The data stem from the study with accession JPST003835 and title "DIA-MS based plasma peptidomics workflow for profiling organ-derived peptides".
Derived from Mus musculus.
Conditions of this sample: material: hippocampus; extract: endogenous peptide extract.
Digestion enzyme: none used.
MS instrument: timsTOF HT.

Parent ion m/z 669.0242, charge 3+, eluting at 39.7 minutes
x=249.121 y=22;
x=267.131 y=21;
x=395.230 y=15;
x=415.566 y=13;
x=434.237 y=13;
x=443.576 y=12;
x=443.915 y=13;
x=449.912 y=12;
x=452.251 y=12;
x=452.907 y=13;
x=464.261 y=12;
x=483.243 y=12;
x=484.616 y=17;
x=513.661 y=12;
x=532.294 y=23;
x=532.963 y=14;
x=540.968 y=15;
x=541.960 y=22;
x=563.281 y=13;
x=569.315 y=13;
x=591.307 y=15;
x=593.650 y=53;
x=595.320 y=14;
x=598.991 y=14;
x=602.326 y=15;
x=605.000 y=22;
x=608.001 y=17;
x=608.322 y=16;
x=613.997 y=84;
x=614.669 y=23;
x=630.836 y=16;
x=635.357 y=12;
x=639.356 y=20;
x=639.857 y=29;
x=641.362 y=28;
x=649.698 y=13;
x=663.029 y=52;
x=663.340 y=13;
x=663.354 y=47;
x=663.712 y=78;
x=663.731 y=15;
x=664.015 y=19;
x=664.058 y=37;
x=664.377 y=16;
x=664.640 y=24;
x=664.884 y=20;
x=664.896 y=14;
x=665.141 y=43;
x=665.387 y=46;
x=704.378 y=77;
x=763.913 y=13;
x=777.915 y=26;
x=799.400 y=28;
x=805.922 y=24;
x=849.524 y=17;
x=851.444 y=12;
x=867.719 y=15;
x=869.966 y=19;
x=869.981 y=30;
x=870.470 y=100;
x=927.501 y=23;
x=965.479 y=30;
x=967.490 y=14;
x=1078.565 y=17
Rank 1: RFLDTAFNLKAFEGKTF, high
Elemental formula: C95H141N23O25; Precursor mass error: +1.9 ppm; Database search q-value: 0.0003; Neutral mass: 2004.051 Da; Residues whose order the peaks leave open: R1-D4, T5-A6, F12-E13, T16-F17
Assigned peaks:
b6 704.378
p-H2O+++ 663.029
p-NH3+++ 663.354
b8 965.479
b11++ 13C 639.857
y7 799.400
b14++ 805.922
y8 927.501
b4 532.294
y2-H2O 249.121
y2 267.131
b11++ 639.356
b15++ 869.966
b9 1078.565
b11-NH3++ 630.836
y3 395.230
b10-NH3++ 595.320
y5-H2O 563.281
y4-H2O 434.237
b7 851.444
y4 452.251
b8++ 483.243